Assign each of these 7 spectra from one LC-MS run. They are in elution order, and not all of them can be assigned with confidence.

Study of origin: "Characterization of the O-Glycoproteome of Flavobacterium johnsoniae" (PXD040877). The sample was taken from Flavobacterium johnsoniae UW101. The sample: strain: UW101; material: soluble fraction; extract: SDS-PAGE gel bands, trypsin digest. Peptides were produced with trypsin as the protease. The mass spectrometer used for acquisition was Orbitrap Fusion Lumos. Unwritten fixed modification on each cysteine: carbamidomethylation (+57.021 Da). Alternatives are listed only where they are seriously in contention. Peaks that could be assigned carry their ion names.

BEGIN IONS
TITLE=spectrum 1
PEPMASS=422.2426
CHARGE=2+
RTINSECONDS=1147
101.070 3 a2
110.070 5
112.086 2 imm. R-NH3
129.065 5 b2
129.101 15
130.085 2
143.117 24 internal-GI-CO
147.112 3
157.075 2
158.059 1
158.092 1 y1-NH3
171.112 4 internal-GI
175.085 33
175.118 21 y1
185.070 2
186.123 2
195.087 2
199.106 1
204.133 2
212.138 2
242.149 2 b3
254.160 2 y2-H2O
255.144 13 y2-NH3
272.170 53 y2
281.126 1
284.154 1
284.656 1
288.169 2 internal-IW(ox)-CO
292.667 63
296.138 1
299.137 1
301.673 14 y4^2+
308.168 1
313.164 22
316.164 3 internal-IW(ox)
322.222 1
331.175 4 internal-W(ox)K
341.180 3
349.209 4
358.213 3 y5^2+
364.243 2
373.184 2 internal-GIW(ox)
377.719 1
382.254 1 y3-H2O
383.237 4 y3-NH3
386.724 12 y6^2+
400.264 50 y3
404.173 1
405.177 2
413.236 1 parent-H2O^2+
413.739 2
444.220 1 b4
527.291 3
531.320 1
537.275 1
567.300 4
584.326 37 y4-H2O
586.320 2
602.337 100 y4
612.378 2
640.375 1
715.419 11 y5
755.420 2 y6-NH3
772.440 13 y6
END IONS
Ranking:
* AGIW(ox)KPR - medium

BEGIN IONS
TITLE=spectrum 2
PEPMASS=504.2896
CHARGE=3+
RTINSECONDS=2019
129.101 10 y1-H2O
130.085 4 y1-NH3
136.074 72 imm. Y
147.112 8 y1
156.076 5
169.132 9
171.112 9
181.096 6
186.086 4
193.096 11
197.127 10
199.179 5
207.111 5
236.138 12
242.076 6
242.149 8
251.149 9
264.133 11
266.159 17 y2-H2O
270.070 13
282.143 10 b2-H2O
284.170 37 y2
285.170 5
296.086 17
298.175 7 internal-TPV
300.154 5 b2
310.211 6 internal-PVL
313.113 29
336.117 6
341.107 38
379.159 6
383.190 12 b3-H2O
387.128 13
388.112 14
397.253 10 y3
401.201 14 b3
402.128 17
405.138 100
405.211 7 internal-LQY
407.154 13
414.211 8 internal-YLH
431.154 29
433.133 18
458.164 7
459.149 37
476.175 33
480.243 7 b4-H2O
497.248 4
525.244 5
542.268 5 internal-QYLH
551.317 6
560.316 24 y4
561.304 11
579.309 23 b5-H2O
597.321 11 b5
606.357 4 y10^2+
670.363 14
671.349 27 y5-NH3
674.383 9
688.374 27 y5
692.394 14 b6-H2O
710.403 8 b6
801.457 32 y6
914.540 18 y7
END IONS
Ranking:
* (ac)-EKTPVLLQYLHK - fairly high
Mass error: -5.6 ppm
Bonds covered: 9 of 11

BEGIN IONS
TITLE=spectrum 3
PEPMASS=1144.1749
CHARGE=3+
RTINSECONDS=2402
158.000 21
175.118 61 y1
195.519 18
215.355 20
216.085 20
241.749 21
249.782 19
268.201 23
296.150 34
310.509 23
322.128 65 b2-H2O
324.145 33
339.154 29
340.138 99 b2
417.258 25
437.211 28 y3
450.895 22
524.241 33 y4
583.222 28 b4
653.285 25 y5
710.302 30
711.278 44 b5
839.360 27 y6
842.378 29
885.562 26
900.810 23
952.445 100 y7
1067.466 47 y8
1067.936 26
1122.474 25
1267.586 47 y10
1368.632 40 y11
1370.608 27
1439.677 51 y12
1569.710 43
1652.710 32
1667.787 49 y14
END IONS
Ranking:
* HW(ox)NEQPM(ox)VSLDHQEVEATTVDLWESFDR - low
* H(ox)WNEQPM(ox)VSLDHQEVEATTVDLWESFDR - very low

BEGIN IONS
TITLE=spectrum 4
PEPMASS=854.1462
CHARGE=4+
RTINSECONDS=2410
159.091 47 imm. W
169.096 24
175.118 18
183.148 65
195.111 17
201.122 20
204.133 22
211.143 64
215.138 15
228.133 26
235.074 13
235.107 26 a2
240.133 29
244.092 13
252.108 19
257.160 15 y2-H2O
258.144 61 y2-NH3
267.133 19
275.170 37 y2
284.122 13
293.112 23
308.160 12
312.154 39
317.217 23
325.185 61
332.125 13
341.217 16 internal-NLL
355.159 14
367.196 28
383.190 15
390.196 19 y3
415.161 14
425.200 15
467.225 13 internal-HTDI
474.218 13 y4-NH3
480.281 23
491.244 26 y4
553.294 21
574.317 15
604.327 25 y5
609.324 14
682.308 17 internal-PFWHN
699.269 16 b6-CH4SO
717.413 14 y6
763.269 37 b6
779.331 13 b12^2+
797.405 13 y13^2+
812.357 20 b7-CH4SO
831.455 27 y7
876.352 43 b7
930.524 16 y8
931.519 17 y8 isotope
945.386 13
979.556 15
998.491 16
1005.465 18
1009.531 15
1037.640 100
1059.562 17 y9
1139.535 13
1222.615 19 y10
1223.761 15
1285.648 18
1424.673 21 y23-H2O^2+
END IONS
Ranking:
* DFM(ox)HTDIPFWHNFDNEKYEVNLLTDQK via the M+1 peak - medium
* DFMH(ox)TDIPFWHNFDNEKYEVNLLTDQK via the M+1 peak - very low

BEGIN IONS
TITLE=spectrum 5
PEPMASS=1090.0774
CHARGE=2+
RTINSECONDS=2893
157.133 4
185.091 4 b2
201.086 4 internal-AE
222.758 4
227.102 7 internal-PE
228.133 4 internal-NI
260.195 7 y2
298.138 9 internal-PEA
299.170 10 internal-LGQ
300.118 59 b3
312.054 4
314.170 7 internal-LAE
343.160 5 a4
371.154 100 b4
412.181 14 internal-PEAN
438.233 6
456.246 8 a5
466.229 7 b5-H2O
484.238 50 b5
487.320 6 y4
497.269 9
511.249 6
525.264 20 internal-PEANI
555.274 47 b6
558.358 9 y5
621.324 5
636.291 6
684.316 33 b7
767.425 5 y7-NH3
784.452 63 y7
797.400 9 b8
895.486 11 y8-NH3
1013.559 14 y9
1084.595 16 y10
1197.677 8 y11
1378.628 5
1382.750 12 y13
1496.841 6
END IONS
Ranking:
* (+26)-TGDALAELGQLATQPEANIIK - fairly high
Mass error: -5.9 ppm
Bonds covered: 14 of 20

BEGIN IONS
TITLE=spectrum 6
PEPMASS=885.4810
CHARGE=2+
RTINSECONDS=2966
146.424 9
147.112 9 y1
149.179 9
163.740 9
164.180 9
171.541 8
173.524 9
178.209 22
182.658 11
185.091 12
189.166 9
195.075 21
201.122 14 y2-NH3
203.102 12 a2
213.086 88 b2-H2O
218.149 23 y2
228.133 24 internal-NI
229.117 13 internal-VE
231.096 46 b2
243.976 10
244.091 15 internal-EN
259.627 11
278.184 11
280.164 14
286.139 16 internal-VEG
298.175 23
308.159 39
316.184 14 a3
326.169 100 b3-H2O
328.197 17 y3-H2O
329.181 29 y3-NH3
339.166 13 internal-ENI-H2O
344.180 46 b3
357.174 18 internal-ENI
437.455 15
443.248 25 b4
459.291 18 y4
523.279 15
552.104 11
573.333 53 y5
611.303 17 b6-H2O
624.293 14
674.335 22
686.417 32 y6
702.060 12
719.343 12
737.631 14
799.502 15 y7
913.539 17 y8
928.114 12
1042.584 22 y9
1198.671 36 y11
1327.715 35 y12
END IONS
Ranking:
* (ac)-TSLVEGVENILNLQAK - fairly high
Mass error: -5.4 ppm
Bonds covered: 12 of 15

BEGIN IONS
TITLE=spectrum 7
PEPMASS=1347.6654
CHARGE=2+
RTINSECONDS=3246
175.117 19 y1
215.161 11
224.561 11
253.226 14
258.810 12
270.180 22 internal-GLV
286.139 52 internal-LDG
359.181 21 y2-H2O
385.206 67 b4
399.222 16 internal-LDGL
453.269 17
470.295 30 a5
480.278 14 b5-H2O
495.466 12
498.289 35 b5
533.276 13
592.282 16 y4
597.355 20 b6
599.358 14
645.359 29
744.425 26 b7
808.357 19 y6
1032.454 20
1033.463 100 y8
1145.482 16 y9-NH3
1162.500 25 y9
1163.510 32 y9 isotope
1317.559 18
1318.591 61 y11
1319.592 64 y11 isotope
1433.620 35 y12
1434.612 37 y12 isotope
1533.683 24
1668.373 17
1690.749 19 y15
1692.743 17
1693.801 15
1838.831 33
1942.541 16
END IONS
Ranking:
* VLDGLVFLFSAVDGVEPQSETNW(ox)R - medium